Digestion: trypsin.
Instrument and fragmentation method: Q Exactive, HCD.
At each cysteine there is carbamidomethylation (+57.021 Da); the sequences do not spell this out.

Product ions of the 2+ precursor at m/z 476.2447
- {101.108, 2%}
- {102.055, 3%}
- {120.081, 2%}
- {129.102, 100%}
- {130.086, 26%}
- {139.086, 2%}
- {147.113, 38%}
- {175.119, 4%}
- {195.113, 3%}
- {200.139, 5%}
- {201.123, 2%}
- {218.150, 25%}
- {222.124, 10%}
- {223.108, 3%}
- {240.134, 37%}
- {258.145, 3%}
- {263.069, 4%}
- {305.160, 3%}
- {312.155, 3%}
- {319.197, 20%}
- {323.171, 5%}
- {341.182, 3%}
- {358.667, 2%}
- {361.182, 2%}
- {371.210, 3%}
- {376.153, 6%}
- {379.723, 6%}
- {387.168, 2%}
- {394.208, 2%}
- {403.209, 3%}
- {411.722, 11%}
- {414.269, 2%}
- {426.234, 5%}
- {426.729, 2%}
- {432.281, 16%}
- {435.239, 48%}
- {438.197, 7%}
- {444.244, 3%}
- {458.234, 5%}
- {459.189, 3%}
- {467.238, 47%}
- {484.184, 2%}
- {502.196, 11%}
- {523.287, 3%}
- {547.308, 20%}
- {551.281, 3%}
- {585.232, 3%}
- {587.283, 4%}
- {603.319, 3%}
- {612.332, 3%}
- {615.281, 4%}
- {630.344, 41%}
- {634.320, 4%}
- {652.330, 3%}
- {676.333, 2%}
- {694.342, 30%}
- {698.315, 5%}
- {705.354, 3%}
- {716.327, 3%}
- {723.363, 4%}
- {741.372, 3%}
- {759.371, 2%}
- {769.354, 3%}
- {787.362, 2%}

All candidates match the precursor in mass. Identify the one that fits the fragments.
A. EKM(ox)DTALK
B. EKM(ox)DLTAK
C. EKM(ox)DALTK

B, which is EKM(ox)DLTAK. b and y ions with a match: 6 for A, 8 for B and 6 for C.

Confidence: secure, 99%
Fragment annotation:
y1-H2O 129.102
prec-H2O(2+) 467.238
y6-CH4SO 630.344
y1 147.113
b2-H2O 240.134
y6 694.342
y1-NH3 130.086
y2 218.150
y3 319.197
y5 547.308
y4 432.281
b4-H2O 502.196
y7(2+) 411.722
y7-CH4SO(2+) 379.723
internal-M(ox)DL 376.153
y2-H2O 200.139
b5-H2O 615.281
internal-M(ox)D 263.069
a1 102.055
b3-CH4SO 341.182
b6-H2O 716.327
prec-CH4SO(2+) 444.244
y7-NH3(2+) 403.209
b7-CH4SO 741.372
b2 258.145
b3-H2O 387.168
y4-H2O 414.269
y2-NH3 201.123
b6-H2O(2+) 358.667
y6-H2O 676.333
imm(K) 101.108
b7-H2O 787.362